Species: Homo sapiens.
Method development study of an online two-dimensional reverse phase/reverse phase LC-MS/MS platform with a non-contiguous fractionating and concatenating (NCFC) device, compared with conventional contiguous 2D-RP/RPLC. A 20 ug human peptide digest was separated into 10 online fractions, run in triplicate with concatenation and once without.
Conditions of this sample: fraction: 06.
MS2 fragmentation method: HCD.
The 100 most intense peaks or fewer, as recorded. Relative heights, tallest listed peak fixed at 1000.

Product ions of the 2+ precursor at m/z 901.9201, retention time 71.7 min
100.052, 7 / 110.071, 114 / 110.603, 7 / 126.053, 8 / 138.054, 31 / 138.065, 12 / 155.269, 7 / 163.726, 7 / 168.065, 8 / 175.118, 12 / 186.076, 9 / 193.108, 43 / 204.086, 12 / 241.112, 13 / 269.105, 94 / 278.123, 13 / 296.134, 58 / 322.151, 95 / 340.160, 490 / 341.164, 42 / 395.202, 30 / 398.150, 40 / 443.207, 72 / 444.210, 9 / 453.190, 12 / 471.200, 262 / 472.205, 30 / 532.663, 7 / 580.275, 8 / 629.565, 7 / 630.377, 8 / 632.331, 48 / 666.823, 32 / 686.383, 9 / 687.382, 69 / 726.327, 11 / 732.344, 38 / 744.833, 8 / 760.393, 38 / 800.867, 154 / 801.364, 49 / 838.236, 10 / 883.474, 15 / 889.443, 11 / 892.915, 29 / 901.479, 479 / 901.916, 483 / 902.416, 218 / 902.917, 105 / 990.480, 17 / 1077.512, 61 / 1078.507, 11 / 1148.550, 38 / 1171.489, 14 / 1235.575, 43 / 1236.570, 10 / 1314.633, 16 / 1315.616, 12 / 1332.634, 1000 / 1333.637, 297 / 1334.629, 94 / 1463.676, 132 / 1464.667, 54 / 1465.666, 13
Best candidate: TTHMPSASTEQPTATSR
ID confidence: 99%
Monoisotopic mass: 1801.8265 Da
Mass error: -0.5 ppm
Share of listed intensity explained: 82%
Cleavages seen: 11 of 16
Protein's organism: Homo sapiens
Observed mass: 1801.826 Da
Order not fixed by the main ion series: P12-S16
Ion assignments: 110.071 is imm(H), 175.118 is y1, 241.112 is int. HM-CO, 269.105 is int. HM, 322.151 is b3-H2O, 340.160 is b3, 341.164 is b3 iso1, 443.207 is a4, 444.210 is int. PSAST, 453.190 is b4-H2O, 471.200 is b4, 472.205 is b4 iso1, 632.331 is y6, 666.823 is y13^2, 726.327 is b7, 732.344 is y14^2, 760.393 is y7, 800.867 is y15^2, 801.364 is y15^2 iso1, 889.443 is y8, 892.915 is precursor-H2O^2, 901.916 is precursor^2, 902.416 is precursor^2 iso1, 902.917 is precursor^2 iso2, 990.480 is y9, 1077.512 is y10, 1078.507 is y10 iso1, 1148.550 is y11, 1171.489 is b11, 1235.575 is y12, 1236.570 is y12 iso1, 1314.633 is y13-H2O, 1315.616 is y13-NH3, 1332.634 is y13, 1333.637 is y13 iso1, 1334.629 is y13 iso2, 1463.676 is y14, 1464.667 is y14 iso1, 1465.666 is y14 iso2